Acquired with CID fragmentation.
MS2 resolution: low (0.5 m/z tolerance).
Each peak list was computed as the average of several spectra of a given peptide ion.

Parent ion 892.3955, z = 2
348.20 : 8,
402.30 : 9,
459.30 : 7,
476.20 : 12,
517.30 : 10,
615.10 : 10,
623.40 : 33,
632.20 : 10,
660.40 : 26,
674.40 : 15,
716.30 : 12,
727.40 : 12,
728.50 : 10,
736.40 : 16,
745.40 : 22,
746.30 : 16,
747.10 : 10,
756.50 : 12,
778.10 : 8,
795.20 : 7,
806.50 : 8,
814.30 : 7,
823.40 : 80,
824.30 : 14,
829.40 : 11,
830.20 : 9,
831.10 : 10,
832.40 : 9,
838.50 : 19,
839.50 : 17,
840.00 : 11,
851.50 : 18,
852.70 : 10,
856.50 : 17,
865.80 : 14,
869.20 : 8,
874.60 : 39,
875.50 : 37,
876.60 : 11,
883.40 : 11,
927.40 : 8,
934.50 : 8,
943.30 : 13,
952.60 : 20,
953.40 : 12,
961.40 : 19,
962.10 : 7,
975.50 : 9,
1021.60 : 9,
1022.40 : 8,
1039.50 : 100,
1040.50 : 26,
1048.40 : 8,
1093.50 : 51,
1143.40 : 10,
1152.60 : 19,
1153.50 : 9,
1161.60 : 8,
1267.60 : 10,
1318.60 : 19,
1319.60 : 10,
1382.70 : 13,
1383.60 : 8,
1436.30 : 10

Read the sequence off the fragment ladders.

Neutral precursor mass: 1782.776 Da, from m/z 892.3955 at charge 2+.

From the C-terminus, the y series, with water plus one proton (19.018) as its origin:
y ion 348.20: +329.18 = a gap that this step does not resolve
y ion 476.20: +128.00 = K/Q
y ion 623.40: +147.20 = maybe F, or M(+15.99)
y ion 736.40: +113.00 = L/I
y ion 823.40: +87.00 = S
y ion 952.60: +129.20 = E
y ion 1039.50: +86.90 = S
y ion 1152.60: +113.10 = L/I
y ion 1267.60: +115.00 = D
y ion 1382.70: +115.10 = D
The gap from the last y ion to the whole peptide (MH+) is 401.08, which corresponds to a gap that this step does not resolve

b series read N-terminus first; origin at a proton (1.007):
b ion 402.30: +401.29 = a gap that this step does not resolve
b ion 517.30: +115.00 = D
b ion 632.20: +114.90 = D
b ion 745.40: +113.20 = L/I
b ion 832.40: +87.00 = S
b ion 961.40: +129.00 = E
b ion 1048.40: +87.00 = S
b ion 1161.60: +113.20 = L/I

So far the sequence reads {401.29}DDLSESL{147.20}(K/Q){329.18}, with masses in place of the unread parts. I and L are not distinguished.

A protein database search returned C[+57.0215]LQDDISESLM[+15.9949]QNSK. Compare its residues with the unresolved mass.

C[+57.0215]LQ accounts for the 401.29 gap (calc. 401.173).
M[+15.9949] accounts for the 147.20 gap (calc. 147.035).
NSK accounts for the 329.18 gap (calc. 329.170).
Whole peptide: calculated 1782.776 Da, measured 1782.776.

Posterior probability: 0.99
Matched peaks: 348.20 y3; 476.20 y4; 623.40 y5; 736.40 y6; 823.40 y7; 952.60 y8; 1039.50 y9; 1152.60 y10; 1267.60 y11; 1382.70 y12; 402.30 b3; 517.30 b4; 632.20 b5; 745.40 b6; 832.40 b7; 961.40 b8; 1048.40 b9; 1161.60 b10; 459.30 y4-NH3; 806.50 y7-NH3; 934.50 y8-H2O; 727.40 b6-H2O; 814.30 b7-H2O; 883.40 precursor-H2O²⁺; 824.30 y7 13C; 953.40 y8 13C; 1040.50 y9 13C; 1153.50 y10 13C; 1383.60 y12 13C